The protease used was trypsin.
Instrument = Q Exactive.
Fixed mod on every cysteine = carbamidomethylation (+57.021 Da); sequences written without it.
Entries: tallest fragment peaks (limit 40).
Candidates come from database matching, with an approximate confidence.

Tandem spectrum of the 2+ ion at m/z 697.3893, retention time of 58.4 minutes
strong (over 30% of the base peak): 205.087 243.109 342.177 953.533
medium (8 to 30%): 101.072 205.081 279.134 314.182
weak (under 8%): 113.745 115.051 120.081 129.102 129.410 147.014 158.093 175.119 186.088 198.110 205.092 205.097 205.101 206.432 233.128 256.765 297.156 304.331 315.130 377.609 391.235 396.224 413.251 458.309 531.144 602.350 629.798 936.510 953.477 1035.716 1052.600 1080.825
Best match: GGQVVPGFGHAVLR [0.90]
Modifications: none
Calculated monoisotopic mass: 1392.7626 Da
Mass error: +1.0 ppm
Matched intensity: 64%
Backbone bonds with an ion: 6 of 13
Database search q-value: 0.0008
Neutral mass: 1392.764 Da
Order taken from the database: P6-H10, A11-L13
Marked peaks:
* 101.072 = immonium Q
* 115.051 = b2
* 120.081 = immonium F
* 158.093 = y1-NH3
* 175.119 = y1
* 186.088 = internal GQ
* 205.097 = internal GF
* 243.109 = b3
* 314.182 = a4
* 342.177 = b4
* 458.309 = y4
* 936.510 = y9-NH3
* 953.533 = y9
* 1052.600 = y10